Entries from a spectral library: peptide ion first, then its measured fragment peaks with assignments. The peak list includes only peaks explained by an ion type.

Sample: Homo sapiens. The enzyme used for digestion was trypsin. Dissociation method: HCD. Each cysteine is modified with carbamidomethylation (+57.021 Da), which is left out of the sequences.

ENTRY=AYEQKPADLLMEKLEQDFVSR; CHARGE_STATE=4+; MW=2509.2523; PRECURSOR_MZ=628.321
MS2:
(120.080 | 0.18) (imm. F)
(136.076 | 1.00) (imm. Y)
(175.119 | 0.30) (y1)
(207.113 | 0.98) (a2)
(235.107 | 0.22) (b2)
(240.096 | 0.17) (internal EQ-H2O)
(243.133 | 0.10) (internal LE)
(245.124 | 0.10) (y2-NH3)
(258.108 | 0.10) (internal EQ)
(262.150 | 0.14) (y2)
(284.123 | 0.23) (internal PAD)
(361.218 | 0.13) (y3)
(371.227 | 0.08) (internal EKL)
(397.208 | 0.17) (internal PADL)
(502.267 | 0.09) (internal LMEK)
(508.286 | 0.26) (y4)
(510.290 | 0.15) (internal PADLL)
(561.301 | 0.25) (y9²⁺)
(616.814 | 0.10) (y10-H2O²⁺)
(623.312 | 0.24) (y5)
(625.818 | 0.12) (y10²⁺)
(691.339 | 0.31) (y11²⁺)
(747.880 | 0.12) (y12²⁺)
(751.374 | 0.28) (y6)
(804.423 | 0.09) (y13²⁺)
(880.412 | 0.59) (y7)
(897.454 | 0.09) (y15²⁺)
(903.414 | 0.18) (b8)
(936.974 | 0.12) (y16-H2O²⁺)
(945.981 | 0.43) (y16²⁺)
(993.499 | 0.61) (y8)
(1010.027 | 0.13) (y17²⁺)
(1016.501 | 0.19) (b9)
(1121.592 | 0.21) (y9)
(1250.634 | 0.25) (y10)
(1381.678 | 0.28) (y11)
(1494.748 | 0.13) (y12)
END
Posterior probability: 0.99

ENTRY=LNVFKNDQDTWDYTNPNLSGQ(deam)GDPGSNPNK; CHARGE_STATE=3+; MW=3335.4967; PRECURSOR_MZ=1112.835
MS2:
(212.103 | 0.17) (internal NP)
(228.135 | 0.15) (b2)
(325.187 | 0.10) (internal PNL)
(327.201 | 0.13) (b3)
(358.209 | 0.23) (y3)
(412.218 | 0.03) (internal PNLS)
(472.250 | 0.09) (y4)
(696.329 | 0.08) (y7-NH3)
(713.357 | 1.00) (y7)
(733.339 | 0.03) (y15-NH3²⁺)
(738.844 | 0.09) (b12²⁺)
(741.843 | 0.34) (y15²⁺)
(828.380 | 0.03) (y8)
(831.436 | 0.07) (b7)
(885.406 | 0.19) (y9)
(959.482 | 0.07) (b8)
(1014.449 | 0.03) (y10)
(1071.473 | 0.28) (y11)
(1074.514 | 0.08) (b9)
(1081.495 | 0.03) (y20²⁺)
(1124.521 | 0.03) (b19-H2O²⁺)
(1158.500 | 0.46) (y12)
(1175.556 | 0.06) (b10)
(1271.581 | 0.12) (y13)
(1361.641 | 0.08) (b11)
(1385.629 | 0.03) (y14)
(1386.626 | 0.04) (y14 isotope)
(1464.680 | 0.03) (y15-H2O)
(1465.640 | 0.04) (y15-NH3)
(1476.671 | 0.08) (b12)
(1482.685 | 0.46) (y15)
(1596.738 | 0.09) (y16)
(1854.839 | 0.17) (b15)
END
Posterior probability: 0.99